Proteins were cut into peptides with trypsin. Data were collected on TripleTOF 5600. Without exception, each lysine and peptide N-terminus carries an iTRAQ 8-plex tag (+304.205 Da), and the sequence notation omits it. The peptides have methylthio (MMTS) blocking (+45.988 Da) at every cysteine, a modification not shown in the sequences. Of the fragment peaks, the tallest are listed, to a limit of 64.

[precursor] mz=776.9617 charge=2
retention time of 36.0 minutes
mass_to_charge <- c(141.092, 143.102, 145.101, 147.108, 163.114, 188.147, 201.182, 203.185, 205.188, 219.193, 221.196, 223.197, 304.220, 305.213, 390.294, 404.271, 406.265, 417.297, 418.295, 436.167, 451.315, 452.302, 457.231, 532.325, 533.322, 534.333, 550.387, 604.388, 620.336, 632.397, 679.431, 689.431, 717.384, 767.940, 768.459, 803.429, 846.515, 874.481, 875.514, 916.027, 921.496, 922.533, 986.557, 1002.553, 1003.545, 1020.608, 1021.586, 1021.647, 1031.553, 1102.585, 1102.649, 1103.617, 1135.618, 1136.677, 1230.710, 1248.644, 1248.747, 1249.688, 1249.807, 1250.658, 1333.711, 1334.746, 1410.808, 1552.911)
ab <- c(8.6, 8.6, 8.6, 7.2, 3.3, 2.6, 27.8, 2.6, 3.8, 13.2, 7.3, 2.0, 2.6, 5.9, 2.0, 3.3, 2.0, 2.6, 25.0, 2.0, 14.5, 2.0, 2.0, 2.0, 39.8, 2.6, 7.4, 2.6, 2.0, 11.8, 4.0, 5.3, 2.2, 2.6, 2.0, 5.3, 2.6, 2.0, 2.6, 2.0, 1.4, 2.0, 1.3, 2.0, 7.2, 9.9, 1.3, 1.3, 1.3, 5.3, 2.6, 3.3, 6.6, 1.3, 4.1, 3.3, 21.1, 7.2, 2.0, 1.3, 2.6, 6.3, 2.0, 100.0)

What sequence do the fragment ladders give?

For precursor m/z 776.9617 and charge 2+: neutral mass 1551.909 Da.

y series, read from the C-terminus, starting from water plus a proton (19.018):
y1 451.315: +432.297 = K(+304.21)
y2 550.387: +99.072 = V
y3 679.431: +129.044 = E
y ion 1020.608: +341.177 = a gap of unknown composition
y ion 1135.618: +115.010 = D
From the last y ion up to MH+: 417.30 = L/I with the terminal +304.21

b-ion ladder, read starting at the N-terminus, from a single proton (1.007):
b1 418.295: +417.288 = L/I with the terminal +304.21
b2 533.322: +115.027 = D
b3 632.397: +99.075 = V
b ion 874.481: +242.084 = possibly N + Q
b ion 1102.585: +228.104 = possibly D + L/I, or E + V, or M + P, or N + N
The whole peptide (MH+ - H2O) lies 432.32 above the last b ion, matching K(+304.21)

The steps fix LDV[242.084 Da]EVK, where a mass stands for residues that they leave open. L = Leu or Ile.

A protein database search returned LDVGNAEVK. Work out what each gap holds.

GNA accounts for the 242.084 gap (calc. 242.102).
The peptide's calculated mass is 1551.908 Da.

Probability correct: 99%
Ion assignments: {"305.213": "whole tag", "390.294": "a1", "418.295": "b1", "451.315": "y1", "533.322": "b2", "550.387": "y2", "604.388": "a3", "632.397": "b3", "679.431": "y3", "768.459": "p-NH3++", "846.515": "y5-H2O", "874.481": "b6", "1003.545": "b7", "1020.608": "y7", "1102.585": "b8", "1135.618": "y8", "1552.911": "p"}